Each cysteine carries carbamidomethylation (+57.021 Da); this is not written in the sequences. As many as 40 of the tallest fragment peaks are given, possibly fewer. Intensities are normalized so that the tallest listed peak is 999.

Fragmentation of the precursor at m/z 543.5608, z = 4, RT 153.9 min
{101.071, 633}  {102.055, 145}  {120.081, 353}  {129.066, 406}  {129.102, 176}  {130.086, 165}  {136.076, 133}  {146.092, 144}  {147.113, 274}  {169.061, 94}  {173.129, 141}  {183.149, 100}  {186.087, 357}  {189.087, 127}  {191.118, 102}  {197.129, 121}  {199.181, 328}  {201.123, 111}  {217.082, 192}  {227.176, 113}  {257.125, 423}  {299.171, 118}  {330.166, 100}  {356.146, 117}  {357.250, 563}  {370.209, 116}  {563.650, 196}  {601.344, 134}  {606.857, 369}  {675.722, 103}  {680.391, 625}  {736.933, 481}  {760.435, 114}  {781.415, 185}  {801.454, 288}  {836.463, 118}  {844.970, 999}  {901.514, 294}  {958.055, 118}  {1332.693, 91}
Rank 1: AGQLISELFTNRKENIPLK [50%] / AGQLLSELFTNRKENIPLK [50%]
Leucine and isoleucine cannot be told apart here.
Peaks accounted for, assuming the first: 101.071 a2, 102.055 imm E, 120.081 imm F, 129.066 b2, 129.102 y1-18, 130.086 y1-17, 147.113 y1, 173.129 internal-IS-28, 186.087 internal-GQ, 189.087 internal-SE-28, 199.181 internal-LI-28, 201.123 internal-IS, 217.082 internal-SE, 227.176 internal-LI, 257.125 b3, 299.171 internal-GQL, 330.166 internal-ISE, 357.250 y3, 370.209 b4, 563.650 y14^3, 601.344 y15^3, 606.857 y10^2, 680.391 y11^2, 736.933 y12^2, 801.454 y13^2, 836.463 y14-17^2, 844.970 y14^2, 901.514 y15^2, 958.055 y16^2

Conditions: Biological source: Homo sapiens. Digestion enzyme: trypsin. Spectra were acquired by HCD fragmentation.